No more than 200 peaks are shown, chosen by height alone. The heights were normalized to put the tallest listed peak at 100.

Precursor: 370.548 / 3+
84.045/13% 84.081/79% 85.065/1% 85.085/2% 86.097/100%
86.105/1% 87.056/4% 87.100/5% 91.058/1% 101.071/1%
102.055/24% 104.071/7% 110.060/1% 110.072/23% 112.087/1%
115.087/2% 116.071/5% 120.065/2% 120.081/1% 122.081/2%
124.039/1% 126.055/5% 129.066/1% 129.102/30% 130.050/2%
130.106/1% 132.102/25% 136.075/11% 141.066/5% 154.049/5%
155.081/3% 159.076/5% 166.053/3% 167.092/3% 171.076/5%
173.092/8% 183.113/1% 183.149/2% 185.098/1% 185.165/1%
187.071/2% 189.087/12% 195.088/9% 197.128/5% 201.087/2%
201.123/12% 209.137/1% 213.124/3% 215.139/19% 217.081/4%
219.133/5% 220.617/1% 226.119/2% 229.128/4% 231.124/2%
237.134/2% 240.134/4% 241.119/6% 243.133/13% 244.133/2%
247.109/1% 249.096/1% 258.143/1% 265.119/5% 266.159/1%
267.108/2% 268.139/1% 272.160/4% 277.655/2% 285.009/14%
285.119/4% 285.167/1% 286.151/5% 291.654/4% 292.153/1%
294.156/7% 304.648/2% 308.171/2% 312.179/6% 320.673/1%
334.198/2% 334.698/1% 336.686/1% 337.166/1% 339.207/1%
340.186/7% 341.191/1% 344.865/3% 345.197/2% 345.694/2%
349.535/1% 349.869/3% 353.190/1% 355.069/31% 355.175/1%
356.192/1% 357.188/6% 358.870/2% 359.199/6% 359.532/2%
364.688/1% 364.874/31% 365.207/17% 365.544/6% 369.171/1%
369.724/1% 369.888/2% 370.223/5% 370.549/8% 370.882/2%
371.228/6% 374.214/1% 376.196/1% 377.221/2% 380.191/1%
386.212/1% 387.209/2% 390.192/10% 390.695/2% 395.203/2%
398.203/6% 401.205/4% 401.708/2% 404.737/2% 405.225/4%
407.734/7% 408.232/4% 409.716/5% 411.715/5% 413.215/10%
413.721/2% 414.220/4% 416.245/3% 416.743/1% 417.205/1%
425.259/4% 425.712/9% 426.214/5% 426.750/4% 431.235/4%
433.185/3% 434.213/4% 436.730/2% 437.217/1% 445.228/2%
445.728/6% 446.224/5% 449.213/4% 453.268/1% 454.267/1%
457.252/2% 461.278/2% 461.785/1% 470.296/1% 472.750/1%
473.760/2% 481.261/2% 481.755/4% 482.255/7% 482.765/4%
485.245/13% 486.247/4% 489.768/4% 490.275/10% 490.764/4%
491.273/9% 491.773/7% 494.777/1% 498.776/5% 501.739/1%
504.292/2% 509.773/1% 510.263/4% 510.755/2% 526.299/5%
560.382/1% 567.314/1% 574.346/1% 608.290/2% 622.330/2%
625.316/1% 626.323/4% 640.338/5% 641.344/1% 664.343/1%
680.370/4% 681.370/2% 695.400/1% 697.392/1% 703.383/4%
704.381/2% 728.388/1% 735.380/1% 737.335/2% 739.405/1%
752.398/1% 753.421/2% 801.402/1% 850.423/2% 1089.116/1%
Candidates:
* KEVLNKHEL [very strong, 99%]
Modified residues: none | Matched intensity: 42% | Backbone bonds with an ion: 7 of 8 | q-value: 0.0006 | Protein: Sorting nexin-29 (SNX29, Q8TEQ0) | Measured neutral mass: 1108.622 Da | Order not shown by the fragments: K1-E2
Marked peaks: 132.102 [y1]; 398.203 [y3]; 526.299 [y4]; 640.338 [y5]; 320.673 [y5^2]; 753.421 [y6]; 377.221 [y6^2]; 426.750 [y7^2]; 258.143 [b2]; 470.296 [b4]; 425.259 [b7^2]; 489.768 [b8^2]; 243.133 [y2-H2O]; 380.191 [y3-H2O]; 622.330 [y5-H2O]; 482.765 [y8-NH3^2]; 240.134 [b2-H2O]; 241.119 [b2-NH3]; 339.207 [b3-H2O]; 340.186 [b3-NH3]; 453.268 [b4-NH3]; 567.314 [b5-NH3]; 695.400 [b6-NH3]; 416.245 [b7-H2O^2]; 481.261 [b8-NH3^2]; 364.874 [p-NH3^3]; 370.549 [p^3]; 395.203 [internal KHE]; 84.045 [imm(E-H2O)]; 84.081 [imm(K-NH3)]; 86.097 [imm(L/I)]; 87.056 [imm(N)]; 102.055 [imm(E)]; 110.072 [imm(H)]; 85.085 [imm(K-NH3) isotope]; 87.100 [imm(L/I) isotope]; 341.191 [b3-NH3 isotope]; 365.207 [p-NH3^3 isotope]; 365.544 [p-NH3^3 2nd isotope]; 370.882 [p^3 isotope]; 416.743 [b7-H2O^2 isotope]; 641.344 [y5 isotope]
Probable co-eluting peptide: AERQPLGHVT, 3+, precursor 369.87. Ions: 120.065 [y1]; 201.087 [b2]; 219.133 [y2]; 356.192 [y3]; 357.188 [b3]; 413.215 [y4]; 485.245 [b4]

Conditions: The sample was prepared from Homo sapiens. Conditions of this sample: strain: HMy2.C1R transfected with HLA-B*40:02; material: B lymphoblastoid cells; extract: HLA class I-bound peptides (W6/32 immunoaffinity, acid elution). Proteolytic digestion was not part of the sample preparation. The measurements used Q Exactive as the mass spectrometer and HCD for fragmentation.